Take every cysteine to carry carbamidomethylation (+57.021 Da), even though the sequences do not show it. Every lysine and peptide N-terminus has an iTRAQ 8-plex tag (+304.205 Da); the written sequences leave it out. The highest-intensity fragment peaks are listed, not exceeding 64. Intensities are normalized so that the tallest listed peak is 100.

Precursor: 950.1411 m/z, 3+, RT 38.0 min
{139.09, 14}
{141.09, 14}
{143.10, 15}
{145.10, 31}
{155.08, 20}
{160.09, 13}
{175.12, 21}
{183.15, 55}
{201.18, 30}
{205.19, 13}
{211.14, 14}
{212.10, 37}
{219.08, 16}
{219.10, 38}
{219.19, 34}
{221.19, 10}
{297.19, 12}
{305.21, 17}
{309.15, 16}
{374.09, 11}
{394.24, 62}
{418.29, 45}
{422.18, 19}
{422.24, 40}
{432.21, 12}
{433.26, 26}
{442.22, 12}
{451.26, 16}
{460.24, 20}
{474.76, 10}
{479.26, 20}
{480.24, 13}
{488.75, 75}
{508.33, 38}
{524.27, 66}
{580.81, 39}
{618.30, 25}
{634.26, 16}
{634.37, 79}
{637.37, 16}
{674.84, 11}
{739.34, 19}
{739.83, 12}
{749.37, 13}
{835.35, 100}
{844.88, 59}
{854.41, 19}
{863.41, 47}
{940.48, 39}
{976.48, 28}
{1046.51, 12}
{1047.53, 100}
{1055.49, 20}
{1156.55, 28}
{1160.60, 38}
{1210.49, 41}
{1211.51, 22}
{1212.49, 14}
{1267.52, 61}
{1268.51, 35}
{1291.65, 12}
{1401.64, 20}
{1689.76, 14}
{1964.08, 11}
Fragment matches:
508.33: y2+
637.37: y3+
940.48: y6+
1055.49: y7+
1156.55: y8+
1401.64: y11+
844.88: y14++
433.26: b1+
749.37: b5+
863.41: b6+
976.48: b7+
1047.53: b8+
1160.60: b9+
1291.65: b10+
305.21: tag ion
Peptide: QSGGDNIAIMGVSSATDSSEEGK, 99%
PTMs: only the fixed ones | Chemical formula: C102[13C]14H194N32[15N]2O46S | Calculated mass: 2847.4018 Da | Error: -0.1 ppm | Matched intensity: 27% | Bonds covered: 13 of 22 | Organism: Penaeus vannamei | Neutral mass: 2847.401 Da | Order taken from the database: S2-D5, G11-V12, S13-A15, S18-E20, G22-K23

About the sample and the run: Taxon: Penaeus vannamei. Experimental condition: material: hepatopancreas; treatment: white spot syndrome virus infection; time: 12 h post infection. Protein digestion was performed with trypsin. Data acquired on Q Exactive HF.